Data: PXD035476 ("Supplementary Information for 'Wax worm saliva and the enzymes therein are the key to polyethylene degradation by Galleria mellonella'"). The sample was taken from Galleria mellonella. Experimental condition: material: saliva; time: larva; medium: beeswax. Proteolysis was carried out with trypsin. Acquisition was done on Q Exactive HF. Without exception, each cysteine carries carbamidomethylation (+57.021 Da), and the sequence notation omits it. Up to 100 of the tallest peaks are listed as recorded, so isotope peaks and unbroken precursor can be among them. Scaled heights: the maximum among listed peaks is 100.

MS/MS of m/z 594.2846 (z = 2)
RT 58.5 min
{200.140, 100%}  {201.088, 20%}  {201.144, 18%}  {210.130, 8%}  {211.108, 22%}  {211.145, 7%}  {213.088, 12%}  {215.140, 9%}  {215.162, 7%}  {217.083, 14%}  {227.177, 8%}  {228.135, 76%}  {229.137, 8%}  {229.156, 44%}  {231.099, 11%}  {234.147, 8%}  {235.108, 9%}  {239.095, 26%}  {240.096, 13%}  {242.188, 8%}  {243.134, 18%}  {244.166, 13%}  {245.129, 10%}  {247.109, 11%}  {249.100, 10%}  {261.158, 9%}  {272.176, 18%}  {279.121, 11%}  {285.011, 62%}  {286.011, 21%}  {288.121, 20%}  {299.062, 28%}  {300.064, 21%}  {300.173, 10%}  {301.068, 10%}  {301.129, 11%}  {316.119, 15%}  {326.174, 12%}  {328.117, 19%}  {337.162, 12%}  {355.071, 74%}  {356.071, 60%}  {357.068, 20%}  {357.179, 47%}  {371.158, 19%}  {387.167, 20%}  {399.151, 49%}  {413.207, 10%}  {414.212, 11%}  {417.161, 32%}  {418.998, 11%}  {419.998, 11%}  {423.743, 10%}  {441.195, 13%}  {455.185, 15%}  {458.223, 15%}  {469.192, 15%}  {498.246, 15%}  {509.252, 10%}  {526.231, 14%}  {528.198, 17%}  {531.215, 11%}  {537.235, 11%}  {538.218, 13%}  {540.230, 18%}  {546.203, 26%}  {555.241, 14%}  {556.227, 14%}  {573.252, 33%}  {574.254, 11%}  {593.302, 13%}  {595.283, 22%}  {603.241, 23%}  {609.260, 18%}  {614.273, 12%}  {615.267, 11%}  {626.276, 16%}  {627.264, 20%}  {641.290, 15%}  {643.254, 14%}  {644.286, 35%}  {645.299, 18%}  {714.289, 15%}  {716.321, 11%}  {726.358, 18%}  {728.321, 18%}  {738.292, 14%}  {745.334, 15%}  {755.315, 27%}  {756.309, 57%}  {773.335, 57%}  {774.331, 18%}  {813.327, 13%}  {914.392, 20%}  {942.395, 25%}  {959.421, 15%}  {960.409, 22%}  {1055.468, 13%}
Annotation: 229.156: y2 +LP | 228.135: b2 +NL | 357.179: b3 +E | 458.223: b4 +T | 573.252: b5 +D | 644.286: b6 +A | 773.335: b7 +E | 959.421: b8 +W | 211.145: y2-H2O | 211.108: b2-NH3 | 441.195: b4-NH3 | 555.241: b5-H2O | 556.227: b5-NH3 | 626.276: b6-H2O | 627.264: b6-NH3 | 755.315: b7-H2O | 756.309: b7-NH3 | 942.395: b8-NH3 | 1055.468: b9-NH3 | 200.140: a2 | 745.334: a7 | 288.121: int. TDA | 387.167: int. AEW | 417.161: int. ETDA | 201.144: a2 13C | 229.137: b2 13C | 574.254: b5 13C
Peptide call: NLETDAEWLP
ID confidence: 0.99
Elemental formula: C53H78N12O19; Intensity explained: 39%; Source protein: Apolipoprotein D-like (LOC113510478, A0A6J1W9L8); Organism: Galleria mellonella; Residues the ladder does not order: N1-L2, L9-P10